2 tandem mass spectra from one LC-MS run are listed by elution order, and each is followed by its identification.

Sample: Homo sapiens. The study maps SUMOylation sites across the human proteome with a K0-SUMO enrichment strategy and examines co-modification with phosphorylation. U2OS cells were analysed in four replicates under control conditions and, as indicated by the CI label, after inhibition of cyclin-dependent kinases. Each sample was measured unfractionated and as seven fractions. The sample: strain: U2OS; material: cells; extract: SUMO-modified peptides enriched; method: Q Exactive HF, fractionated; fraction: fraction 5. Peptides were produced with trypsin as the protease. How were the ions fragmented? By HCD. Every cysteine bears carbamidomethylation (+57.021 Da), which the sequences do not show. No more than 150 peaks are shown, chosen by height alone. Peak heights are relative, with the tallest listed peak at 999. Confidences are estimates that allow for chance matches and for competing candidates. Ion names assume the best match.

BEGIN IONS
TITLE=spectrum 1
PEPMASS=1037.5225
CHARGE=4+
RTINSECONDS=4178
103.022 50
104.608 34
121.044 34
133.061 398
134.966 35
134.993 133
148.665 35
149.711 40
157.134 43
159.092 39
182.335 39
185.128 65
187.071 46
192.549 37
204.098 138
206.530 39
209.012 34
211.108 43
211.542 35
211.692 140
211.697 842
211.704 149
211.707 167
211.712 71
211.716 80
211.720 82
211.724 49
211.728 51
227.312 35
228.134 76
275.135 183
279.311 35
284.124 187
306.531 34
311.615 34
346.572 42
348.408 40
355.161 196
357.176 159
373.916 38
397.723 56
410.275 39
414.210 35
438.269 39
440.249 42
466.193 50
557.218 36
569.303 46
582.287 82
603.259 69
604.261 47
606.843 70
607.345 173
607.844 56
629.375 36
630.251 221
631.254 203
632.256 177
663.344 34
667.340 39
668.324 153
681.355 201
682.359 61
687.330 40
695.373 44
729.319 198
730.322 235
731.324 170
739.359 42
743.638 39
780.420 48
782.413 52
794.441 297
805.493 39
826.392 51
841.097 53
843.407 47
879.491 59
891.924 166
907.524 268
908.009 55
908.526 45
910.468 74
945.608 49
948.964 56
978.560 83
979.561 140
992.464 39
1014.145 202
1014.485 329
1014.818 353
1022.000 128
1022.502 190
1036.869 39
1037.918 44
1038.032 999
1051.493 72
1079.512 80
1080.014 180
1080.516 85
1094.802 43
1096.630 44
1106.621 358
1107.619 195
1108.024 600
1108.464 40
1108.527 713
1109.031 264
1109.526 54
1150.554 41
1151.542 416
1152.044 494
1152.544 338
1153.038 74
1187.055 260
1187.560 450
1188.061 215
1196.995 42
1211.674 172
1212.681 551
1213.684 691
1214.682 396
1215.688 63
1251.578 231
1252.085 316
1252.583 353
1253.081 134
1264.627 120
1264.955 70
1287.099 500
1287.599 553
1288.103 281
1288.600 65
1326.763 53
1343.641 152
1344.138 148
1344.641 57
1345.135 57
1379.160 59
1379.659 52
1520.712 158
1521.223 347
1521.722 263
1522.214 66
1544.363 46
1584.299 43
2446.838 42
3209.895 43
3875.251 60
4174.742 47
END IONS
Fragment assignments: 891.924 [y14(2+)], 1022.000 [y16(2+) +FI], 1079.512 [y17(2+) +D], 1108.024 [y18(2+) +G], 1151.542 [y19(2+) +S], 1187.055 [y20(2+) +A], 1251.578 [y21(2+) +E], 1287.099 [y22(2+) +A], 1343.641 [y23(2+) +L], 1379.160 [y24(2+) +A], 1520.712 [y27(2+) +PGE], 1014.145 [y27(3+)], 228.134 [b2 +VQ], 357.176 [b3 +E], 582.287 [b6 +PGA], 681.355 [b7 +V], 794.441 [b8 +L], 907.524 [b9 +L], 978.560 [b10 +A], 1106.621 [b11 +Q], 211.108 [b2-NH3], 663.344 [b7-H2O], 284.124 [int. EPG], 355.161 [int. QEP], 438.269 [int. PGAVL], 682.359 [b7 13C], 908.526 [b9 13C], 979.561 [b10 13C], 1014.485 [y27(3+) 13C], 1014.818 [y27(3+) 13C2], 1022.502 [y16(2+) 13C], 1080.014 [y17(2+) 13C], 1080.516 [y17(2+) 13C2], 1107.619 [b11 13C], 1108.527 [y18(2+) 13C], 1109.031 [y18(2+) 13C2], 1109.526 [y18(2+) 13C3], 1152.044 [y19(2+) 13C], 1152.544 [y19(2+) 13C2], 1153.038 [y19(2+) 13C3], 1187.560 [y20(2+) 13C], 1188.061 [y20(2+) 13C2], 1252.085 [y21(2+) 13C], 1252.583 [y21(2+) 13C2], 1253.081 [y21(2+) 13C3], 1287.599 [y22(2+) 13C], 1288.103 [y22(2+) 13C2], 1288.600 [y22(2+) 13C3], 1344.138 [y23(2+) 13C], 1344.641 [y23(2+) 13C2], 1345.135 [y23(2+) 13C3], 1379.659 [y24(2+) 13C], 1521.223 [y27(2+) 13C], 1521.722 [y27(2+) 13C2], 1522.214 [y27(2+) 13C3]
Best candidate: VQEPGAVLLAQPGEALAEASGDFISTQYILDCVERNER as its M+1 isotope
ID confidence: 0.90
Theoretical neutral mass: 4145.0375 Da

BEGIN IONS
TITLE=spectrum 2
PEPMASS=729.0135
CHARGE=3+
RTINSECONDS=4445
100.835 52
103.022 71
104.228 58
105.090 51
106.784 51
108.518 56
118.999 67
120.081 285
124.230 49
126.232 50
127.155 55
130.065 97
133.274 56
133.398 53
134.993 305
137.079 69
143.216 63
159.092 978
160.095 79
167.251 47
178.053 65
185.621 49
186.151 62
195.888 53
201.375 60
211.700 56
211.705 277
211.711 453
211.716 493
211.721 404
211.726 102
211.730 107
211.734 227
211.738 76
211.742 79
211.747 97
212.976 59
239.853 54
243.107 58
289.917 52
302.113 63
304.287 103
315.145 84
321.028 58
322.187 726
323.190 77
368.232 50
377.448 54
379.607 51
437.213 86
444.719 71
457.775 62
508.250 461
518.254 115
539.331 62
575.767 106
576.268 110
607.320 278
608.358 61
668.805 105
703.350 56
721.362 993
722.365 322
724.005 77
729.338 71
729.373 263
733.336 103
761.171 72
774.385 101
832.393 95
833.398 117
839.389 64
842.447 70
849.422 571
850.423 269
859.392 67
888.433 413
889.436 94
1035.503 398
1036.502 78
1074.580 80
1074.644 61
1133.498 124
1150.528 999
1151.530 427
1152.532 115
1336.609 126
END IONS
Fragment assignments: 322.187 [y2 +FR], 437.213 [y3 +D], 508.250 [y4 +A], 607.320 [y5 +V], 721.362 [y6 +N], 849.422 [y7 +Q], 703.350 [b6], 774.385 [b7 +A], 888.433 [b8 +N], 444.719 [b8(2+)], 1035.503 [b9 +F], 518.254 [b9(2+)], 1150.528 [b10 +D], 575.767 [b10(2+)], 1336.609 [b11 +W], 668.805 [b11(2+)], 839.389 [b14(2+) +QNV], 832.393 [y7-NH3], 733.336 [y12-NH3(2+)], 1133.498 [b10-NH3], 243.107 [int. QN], 302.113 [int. DW], 315.145 [int. WQ], 120.081 [immonium F], 159.092 [immonium W], 160.095 [immonium W 13C], 323.190 [y2 13C], 576.268 [b10(2+) 13C], 722.365 [y6 13C], 850.423 [y7 13C], 889.436 [b8 13C], 1036.502 [b9 13C], 1151.530 [b10 13C], 1152.532 [b10 13C2]
Best candidate: IGFRNDANFDWQNVADFR
ID confidence: 0.99
Theoretical neutral mass: 2184.0137 Da